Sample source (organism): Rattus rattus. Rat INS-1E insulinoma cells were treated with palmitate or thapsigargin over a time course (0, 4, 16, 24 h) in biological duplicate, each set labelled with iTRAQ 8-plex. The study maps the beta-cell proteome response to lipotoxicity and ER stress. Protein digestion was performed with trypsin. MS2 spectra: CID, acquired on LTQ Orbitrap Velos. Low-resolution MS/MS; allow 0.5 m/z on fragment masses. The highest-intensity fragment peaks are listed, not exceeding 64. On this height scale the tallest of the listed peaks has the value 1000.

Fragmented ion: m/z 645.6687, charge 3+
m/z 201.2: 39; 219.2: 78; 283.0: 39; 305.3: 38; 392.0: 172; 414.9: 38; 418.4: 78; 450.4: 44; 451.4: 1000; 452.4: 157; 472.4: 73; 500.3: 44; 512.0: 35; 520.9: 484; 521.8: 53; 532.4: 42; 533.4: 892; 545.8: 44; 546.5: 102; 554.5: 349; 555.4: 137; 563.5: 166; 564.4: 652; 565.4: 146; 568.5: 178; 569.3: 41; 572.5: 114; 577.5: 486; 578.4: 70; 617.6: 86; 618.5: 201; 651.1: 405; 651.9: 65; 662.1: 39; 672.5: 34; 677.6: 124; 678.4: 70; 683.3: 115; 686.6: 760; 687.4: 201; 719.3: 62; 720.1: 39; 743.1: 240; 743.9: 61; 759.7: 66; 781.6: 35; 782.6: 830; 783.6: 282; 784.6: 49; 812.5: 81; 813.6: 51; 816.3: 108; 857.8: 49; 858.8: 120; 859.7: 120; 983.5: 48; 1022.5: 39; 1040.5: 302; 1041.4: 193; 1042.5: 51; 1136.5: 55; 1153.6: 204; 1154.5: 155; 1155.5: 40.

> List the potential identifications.
[Acetyl]-M[Oxidation]DHLQEGNGIFALK[iTRAQ8plex] - 0.99

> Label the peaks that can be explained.
y1 +K[iTRAQ8plex]	451.4
y2 +L	564.4
y4 +FA	782.6
y4^2	392.0
y7^2 +NGI	533.4
y12^2	816.3
b2 +[Acetyl]-M[Oxidation]D	305.3
b5 +HLQ	683.3
b6 +E	812.5
b8 +GN	983.5
b9 +G	1040.5
b9^2	520.9
b10 +I	1153.6
b10^2	577.5
b11^2 +F	651.1
b12^2 +A	686.6
b13^2 +L	743.1
y2-H2O	546.5
y3-H2O	617.6
b9-H2O	1022.5
b10-NH3	1136.5
b10-H2O^2	568.5
b12-H2O^2	677.6
y1 isotope	452.4
y2 isotope	565.4
y4 isotope	783.6
b6 isotope	813.6
b9 isotope	1041.4
b10 isotope	1154.5

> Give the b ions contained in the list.
b2, b5, b6, b8, b9, b10, b11, b12 and b13.